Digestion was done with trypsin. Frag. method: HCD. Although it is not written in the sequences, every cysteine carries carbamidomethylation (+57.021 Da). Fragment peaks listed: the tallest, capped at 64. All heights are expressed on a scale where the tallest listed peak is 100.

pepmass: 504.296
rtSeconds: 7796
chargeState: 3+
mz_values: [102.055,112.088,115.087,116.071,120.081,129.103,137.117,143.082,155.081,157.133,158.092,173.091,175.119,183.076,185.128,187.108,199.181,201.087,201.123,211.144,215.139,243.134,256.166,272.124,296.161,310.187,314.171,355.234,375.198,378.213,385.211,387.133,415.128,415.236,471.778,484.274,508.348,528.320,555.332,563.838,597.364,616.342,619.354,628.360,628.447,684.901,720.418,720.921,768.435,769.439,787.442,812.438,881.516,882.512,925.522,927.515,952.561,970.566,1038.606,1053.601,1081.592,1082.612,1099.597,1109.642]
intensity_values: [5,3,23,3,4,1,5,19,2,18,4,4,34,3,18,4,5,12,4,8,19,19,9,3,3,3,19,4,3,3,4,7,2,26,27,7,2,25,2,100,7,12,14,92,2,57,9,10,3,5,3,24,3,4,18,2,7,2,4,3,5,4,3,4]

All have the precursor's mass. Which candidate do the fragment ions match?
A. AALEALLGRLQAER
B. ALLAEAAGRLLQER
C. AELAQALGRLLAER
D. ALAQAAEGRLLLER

A, peptide AALEALLGRLQAER.

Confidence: secure
Ion assignments:
* 102.06 = imm. E
* 112.09 = imm. R-17
* 115.09 = a2
* 143.08 = b2
* 157.13 = internal-AL-28
* 158.09 = y1-17
* 173.09 = internal-EA-28
* 175.12 = y1
* 183.08 = internal-EA-18
* 185.13 = internal-AL
* 201.09 = internal-EA
* 215.14 = internal-LE-28
* 243.13 = internal-LE
* 256.17 = b3
* 296.16 = internal-ALE-18
* 314.17 = internal-ALE
* 355.23 = internal-ALLG
* 375.20 = y3
* 378.21 = y6-17^2+
* 385.21 = b4
* 415.24 = y7^2+
* 471.78 = y8^2+
* 528.32 = y9^2+
* 563.84 = y10^2+
* 616.34 = y5
* 619.35 = y11-18^2+
* 628.36 = y11^2+
* 684.90 = y12^2+
* 720.42 = y13^2+
* 720.92 = y13^2+ isotope
* 812.44 = y7-17
* 925.52 = y8-17
* 1038.61 = y9-17
* 1109.64 = y10-17